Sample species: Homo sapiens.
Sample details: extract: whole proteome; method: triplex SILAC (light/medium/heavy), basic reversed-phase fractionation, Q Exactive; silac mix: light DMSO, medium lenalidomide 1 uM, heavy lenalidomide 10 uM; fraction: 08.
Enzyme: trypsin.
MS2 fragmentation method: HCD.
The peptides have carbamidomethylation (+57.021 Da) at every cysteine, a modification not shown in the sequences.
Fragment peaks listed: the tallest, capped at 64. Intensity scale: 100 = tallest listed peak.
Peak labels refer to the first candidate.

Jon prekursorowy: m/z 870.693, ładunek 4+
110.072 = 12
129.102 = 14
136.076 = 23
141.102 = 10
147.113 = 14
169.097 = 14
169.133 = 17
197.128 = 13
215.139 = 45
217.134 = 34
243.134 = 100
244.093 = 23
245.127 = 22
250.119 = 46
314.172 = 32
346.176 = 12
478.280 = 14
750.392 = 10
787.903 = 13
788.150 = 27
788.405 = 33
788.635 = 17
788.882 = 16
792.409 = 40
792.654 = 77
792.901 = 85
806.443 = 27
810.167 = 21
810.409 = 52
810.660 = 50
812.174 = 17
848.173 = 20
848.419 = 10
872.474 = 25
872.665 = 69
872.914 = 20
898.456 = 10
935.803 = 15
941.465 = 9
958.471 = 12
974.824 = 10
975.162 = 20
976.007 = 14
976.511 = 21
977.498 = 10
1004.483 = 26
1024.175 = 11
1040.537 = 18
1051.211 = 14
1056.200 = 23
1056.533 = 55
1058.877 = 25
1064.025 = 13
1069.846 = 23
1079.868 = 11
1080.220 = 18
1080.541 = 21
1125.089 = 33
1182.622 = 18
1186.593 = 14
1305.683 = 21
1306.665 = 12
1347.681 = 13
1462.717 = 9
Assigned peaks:
mz,ion
147.113,y1 +K
872.474,y7
806.443,y13 2+
1125.089,y19 2+
750.392,y19 3+
898.456,y23 3+
974.824,y25 3+ +TQ
1056.200,y27 3+ +PF
1079.868,y28 3+ +A
243.134,b2 +LE
314.172,b3 +A
129.102,y1-H2O
215.139,a2
346.176,int. PFT
110.072,imm H
975.162,y25 3+ isotope
1056.533,y27 3+ isotope
Proposed sequence: LEAPFTQDDTLGLENSHPVWTQKENQQLIK
Certainty: probable, 90%
Mods: none
Formula: C154H239N41O51
From protein: Transforming acidic coiled-coil-containing protein 3 (TACC3, Q9Y6A5)
Precursor neutral mass: 3478.743 Da
Order taken from the database: L1-E2, P4-F5, T6-Q7, D8-L11, G12-H17, P18-K23, E24-I29